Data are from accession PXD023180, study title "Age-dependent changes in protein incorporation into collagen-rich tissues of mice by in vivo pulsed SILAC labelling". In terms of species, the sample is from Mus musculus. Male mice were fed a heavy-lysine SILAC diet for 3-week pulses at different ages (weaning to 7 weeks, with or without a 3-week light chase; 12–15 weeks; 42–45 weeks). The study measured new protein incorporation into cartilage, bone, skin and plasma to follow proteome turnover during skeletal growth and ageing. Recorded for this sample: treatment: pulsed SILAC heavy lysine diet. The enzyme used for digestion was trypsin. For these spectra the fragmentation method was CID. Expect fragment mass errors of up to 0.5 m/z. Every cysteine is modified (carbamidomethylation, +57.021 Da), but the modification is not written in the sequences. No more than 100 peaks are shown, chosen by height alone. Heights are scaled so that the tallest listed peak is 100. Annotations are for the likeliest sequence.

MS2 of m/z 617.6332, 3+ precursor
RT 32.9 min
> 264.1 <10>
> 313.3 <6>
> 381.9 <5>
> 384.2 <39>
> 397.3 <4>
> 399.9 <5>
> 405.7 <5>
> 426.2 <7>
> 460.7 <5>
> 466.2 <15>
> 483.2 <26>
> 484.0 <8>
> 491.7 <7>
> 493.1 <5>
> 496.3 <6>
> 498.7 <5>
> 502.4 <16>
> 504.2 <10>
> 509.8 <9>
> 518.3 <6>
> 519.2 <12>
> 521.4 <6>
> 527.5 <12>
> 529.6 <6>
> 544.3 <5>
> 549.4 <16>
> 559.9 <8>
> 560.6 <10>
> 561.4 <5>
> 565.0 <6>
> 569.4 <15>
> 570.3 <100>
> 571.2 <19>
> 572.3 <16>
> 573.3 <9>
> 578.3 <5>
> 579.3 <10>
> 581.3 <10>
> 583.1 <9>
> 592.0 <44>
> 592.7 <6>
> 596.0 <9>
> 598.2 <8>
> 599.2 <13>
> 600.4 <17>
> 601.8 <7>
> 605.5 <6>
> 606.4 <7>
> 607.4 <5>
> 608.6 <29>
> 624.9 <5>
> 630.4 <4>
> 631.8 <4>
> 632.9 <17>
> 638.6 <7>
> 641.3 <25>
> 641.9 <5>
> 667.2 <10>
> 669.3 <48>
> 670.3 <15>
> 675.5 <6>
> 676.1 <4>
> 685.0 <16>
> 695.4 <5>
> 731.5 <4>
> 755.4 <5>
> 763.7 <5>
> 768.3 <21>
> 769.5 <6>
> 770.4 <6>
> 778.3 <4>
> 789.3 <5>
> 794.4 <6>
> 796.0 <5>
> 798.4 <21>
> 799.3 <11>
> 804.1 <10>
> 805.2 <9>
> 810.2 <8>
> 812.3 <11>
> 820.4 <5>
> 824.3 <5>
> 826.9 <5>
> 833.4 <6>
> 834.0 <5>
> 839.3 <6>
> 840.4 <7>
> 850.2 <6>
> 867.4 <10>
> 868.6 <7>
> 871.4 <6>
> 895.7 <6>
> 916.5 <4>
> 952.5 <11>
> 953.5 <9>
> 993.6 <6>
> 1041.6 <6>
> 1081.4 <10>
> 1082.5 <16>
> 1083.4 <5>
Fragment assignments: 384.2 y3, 483.2 y4, 570.3 y5, 669.3 y6, 798.4 y7, 1041.6 y10, 521.4 y10++, 833.4 y15++, 583.1 b5, 810.2 b7, 867.4 b8, 527.5 b10++, 592.0 b11++, 641.3 b12++, 685.0 b13++, 466.2 y4-NH3, 484.0 y4 13C, 571.2 y5 13C, 670.3 y6 13C, 799.3 y7 13C
Best candidate: ANLM(ox)HNLGGEEVSVACK(+6)
Reliability: 95%
Theoretical neutral mass: 1849.8758 Da | Precursor mass error: +1.1 ppm | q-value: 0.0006 | From protein: Alpha-2-HS-glycoprotein (Ahsg, P29699) | Stretches of unproven order: A1-N2, L3-H5, N6-L7, G9-E10, A15-K17